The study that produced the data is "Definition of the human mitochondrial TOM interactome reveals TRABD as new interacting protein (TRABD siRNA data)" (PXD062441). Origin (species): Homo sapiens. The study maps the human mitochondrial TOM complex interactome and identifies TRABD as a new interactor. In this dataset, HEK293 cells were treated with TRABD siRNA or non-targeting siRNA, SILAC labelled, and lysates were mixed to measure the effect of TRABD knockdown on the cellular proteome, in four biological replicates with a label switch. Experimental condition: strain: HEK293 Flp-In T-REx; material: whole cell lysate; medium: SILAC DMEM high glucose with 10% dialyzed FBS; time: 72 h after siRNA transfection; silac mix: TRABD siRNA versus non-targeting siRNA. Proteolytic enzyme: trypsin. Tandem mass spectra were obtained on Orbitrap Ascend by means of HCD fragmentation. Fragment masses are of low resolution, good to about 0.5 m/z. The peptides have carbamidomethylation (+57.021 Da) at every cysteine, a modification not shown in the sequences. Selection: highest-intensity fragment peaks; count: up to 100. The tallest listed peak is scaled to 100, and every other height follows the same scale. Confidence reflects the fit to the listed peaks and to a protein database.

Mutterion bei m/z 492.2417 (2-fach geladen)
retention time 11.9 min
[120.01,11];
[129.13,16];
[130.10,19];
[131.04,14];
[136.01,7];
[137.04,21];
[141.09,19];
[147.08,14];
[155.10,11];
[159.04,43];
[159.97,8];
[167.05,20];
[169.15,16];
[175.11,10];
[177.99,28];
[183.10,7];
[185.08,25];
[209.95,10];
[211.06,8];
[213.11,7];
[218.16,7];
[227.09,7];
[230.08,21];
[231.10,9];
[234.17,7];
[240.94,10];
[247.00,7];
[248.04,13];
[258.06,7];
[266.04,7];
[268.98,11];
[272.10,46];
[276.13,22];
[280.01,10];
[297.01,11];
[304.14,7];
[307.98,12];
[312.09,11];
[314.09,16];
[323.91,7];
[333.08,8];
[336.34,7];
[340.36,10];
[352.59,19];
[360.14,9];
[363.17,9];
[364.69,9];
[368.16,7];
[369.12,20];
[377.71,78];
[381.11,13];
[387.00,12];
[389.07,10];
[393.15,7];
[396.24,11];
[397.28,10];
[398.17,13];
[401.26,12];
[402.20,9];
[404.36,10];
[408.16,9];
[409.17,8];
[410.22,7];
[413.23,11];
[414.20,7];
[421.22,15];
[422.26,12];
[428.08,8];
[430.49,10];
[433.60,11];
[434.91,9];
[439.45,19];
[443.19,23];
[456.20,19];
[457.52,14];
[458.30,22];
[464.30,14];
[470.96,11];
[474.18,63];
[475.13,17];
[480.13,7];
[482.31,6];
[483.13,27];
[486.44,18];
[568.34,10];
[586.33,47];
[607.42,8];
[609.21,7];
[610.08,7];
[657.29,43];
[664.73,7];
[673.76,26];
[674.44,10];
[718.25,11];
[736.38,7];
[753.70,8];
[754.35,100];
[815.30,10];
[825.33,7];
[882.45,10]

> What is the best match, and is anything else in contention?
TGAPAQADSR[Label:13C(6)15N(4)]
Conf.: 99%

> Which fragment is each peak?
141.09,b2-H2O
159.04,b2
167.05,y1-H2O
185.08,y1
230.08,b3
272.10,y2
377.71,y7++
398.17,b5
413.23,y8++
458.30,y4
483.13,precursor-H2O++
586.33,y5
657.29,y6
736.38,y7-H2O
754.35,y7
825.33,y8
882.45,y9

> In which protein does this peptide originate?
Transcription factor BTF3 (BTF3, P20290), residues 4 to 13.

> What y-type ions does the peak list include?
y1, y2, y4, y5, y6, y7, y8 and y9.

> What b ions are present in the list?
b2, b3 and b5.